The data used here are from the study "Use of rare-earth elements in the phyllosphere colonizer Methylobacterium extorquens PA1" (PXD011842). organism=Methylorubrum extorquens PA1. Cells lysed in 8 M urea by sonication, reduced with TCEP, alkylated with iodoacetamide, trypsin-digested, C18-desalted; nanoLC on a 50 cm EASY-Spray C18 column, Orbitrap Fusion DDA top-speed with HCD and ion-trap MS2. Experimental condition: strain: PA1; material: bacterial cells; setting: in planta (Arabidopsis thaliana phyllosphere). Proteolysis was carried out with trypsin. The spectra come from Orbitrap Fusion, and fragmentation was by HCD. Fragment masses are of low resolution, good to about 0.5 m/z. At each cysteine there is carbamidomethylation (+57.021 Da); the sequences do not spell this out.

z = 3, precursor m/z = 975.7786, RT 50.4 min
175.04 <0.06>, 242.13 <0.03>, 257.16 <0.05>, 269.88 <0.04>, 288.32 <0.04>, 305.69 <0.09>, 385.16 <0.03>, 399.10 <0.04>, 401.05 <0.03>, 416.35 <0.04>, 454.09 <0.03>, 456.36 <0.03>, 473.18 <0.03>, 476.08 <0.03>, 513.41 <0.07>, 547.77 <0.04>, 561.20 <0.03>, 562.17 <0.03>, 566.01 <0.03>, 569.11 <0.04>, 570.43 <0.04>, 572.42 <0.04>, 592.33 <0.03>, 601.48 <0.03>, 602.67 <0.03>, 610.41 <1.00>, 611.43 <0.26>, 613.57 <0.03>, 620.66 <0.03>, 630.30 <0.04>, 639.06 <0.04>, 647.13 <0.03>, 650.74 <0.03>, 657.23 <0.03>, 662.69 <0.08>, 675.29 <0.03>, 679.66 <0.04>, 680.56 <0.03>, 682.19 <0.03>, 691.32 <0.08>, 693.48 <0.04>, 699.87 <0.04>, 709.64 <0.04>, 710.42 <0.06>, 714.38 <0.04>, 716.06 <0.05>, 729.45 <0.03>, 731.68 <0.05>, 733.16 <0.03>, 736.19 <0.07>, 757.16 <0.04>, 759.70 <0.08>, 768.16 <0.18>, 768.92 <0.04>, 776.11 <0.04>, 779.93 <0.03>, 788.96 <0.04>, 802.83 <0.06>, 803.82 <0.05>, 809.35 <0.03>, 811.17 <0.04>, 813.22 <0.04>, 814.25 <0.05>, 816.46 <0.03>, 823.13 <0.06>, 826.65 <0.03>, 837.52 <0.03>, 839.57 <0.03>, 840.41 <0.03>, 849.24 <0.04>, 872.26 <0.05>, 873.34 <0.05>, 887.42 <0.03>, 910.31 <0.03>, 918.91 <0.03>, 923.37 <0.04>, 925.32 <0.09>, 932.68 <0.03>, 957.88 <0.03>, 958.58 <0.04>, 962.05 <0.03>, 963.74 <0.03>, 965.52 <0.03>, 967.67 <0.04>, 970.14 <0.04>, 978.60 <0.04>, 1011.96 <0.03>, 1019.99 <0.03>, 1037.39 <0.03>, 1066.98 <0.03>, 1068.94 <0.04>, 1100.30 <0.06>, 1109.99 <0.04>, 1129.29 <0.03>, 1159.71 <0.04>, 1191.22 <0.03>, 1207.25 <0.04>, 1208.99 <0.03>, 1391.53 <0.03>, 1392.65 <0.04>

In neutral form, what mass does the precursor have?
2924.314 Da, from (m/z − 1.00728) × 3.

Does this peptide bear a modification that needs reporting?
Yes. Modification entry: oxidation on M19.

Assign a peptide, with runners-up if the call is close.
VKLDDSADDDDDSPGGPNM(ox)QQVPPQLR - 98%

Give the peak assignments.
y5 610.41, y5 13C 611.43, y14^2 768.16, y5^2 305.69, y11^2 662.69, y4 513.41, y3 416.35, y2 288.32, y7 837.52, b7 729.45, b13 1391.53, y8 965.52, b4 456.36

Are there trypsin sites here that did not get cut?
Cleavage did not occur after K2; the total is 1.

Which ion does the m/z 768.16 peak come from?
m/z 768.16 = y14^2; the last 14 residues (PGGPNMQQVPPQLR), charge 2+.